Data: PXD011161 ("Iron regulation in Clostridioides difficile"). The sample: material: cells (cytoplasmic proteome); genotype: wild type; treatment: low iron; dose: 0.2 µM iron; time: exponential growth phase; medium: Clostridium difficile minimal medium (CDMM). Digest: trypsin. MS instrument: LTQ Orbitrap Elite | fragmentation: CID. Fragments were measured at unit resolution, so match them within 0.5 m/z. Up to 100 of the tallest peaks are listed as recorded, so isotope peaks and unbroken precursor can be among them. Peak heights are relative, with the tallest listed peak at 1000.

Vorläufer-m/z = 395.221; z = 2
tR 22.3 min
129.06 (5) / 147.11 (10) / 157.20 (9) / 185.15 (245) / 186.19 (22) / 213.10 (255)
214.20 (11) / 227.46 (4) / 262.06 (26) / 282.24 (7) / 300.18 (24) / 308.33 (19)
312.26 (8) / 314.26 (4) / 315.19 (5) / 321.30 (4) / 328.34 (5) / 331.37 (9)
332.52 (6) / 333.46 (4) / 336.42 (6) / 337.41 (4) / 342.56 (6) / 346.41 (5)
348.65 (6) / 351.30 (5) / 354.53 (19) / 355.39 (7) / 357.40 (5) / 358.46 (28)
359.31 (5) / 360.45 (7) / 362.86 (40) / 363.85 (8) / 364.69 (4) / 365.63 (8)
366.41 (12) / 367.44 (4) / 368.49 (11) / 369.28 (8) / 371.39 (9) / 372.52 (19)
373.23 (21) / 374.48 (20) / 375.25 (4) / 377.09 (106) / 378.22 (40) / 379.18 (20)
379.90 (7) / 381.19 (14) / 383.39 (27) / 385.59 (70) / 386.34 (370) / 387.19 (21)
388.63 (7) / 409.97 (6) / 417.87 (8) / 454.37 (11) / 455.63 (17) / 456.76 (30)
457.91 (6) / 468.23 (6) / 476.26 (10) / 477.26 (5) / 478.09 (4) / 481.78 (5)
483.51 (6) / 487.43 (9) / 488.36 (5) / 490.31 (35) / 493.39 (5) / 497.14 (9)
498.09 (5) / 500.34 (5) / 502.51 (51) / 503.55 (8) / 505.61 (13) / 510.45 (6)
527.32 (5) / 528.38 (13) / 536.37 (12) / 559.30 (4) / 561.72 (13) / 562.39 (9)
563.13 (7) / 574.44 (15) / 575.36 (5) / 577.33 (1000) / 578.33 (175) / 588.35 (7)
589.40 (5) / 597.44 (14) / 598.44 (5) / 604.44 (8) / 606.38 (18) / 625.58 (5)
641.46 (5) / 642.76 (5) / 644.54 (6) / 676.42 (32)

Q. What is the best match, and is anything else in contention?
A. LVSVEDK
Assignment confidence: 0.90
Lower-ranked matches: n/a

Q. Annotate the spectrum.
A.
ion	m/z
a2	185.15
b2	213.10
y2	262.06
b3	300.18
y3-18	373.23
precursor-18^2+	386.34
y4	490.31
y5	577.33
y5 iso1	578.33
y6	676.42

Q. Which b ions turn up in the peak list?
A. b2 and b3.